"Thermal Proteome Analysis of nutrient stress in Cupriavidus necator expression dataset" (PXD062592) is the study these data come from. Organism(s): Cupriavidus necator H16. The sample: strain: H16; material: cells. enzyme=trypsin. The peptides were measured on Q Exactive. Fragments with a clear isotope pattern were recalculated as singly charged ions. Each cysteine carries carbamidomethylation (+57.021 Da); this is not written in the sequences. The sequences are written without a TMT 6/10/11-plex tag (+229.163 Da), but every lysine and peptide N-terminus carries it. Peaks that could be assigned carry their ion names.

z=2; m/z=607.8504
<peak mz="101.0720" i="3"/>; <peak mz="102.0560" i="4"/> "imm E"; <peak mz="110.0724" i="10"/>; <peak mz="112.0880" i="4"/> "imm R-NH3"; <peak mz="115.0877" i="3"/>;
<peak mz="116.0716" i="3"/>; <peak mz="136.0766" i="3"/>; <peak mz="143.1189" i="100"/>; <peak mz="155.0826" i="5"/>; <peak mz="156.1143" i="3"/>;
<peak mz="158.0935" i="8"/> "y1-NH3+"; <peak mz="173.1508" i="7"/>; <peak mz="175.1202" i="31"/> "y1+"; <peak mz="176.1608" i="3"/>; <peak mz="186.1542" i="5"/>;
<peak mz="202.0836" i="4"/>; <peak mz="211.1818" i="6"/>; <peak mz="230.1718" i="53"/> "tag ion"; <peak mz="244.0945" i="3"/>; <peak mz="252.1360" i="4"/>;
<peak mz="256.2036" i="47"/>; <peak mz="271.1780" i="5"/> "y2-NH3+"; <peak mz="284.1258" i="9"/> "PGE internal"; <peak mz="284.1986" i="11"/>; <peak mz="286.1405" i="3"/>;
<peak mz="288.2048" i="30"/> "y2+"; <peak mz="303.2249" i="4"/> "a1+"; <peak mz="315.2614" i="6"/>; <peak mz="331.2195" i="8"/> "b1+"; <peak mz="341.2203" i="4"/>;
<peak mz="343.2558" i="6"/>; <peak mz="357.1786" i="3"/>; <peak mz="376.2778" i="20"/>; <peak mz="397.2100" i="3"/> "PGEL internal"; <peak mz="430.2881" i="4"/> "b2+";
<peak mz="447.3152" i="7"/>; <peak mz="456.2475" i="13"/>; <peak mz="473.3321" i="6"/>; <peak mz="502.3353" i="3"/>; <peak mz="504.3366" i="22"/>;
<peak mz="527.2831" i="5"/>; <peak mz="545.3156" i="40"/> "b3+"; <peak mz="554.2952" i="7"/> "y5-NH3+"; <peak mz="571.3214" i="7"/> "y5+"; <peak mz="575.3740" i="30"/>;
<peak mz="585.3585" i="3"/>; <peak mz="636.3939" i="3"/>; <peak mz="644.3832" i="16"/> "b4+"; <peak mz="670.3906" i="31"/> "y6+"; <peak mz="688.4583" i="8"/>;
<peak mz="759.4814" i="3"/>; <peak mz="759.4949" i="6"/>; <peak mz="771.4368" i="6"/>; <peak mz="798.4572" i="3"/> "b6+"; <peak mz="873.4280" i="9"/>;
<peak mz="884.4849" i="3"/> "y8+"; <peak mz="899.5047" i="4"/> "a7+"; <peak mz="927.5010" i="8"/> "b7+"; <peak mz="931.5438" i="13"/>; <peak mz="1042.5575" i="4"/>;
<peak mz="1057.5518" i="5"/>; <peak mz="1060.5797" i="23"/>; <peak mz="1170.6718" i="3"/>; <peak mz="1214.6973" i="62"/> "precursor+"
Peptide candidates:
1. TVDVPGELR | high
PTMs: only the fixed ones
Molecular formula: C50[13C]4H92N13[15N]O17
Precursor mass error: -0.6 ppm
Explained intensity: 44%
Source protein: Phosphoenolpyruvate synthase (ppsA, Q0KA33)
Protein positions: 282-290
Measured neutral mass: 1213.686 Da
Order taken from the database: P5-G6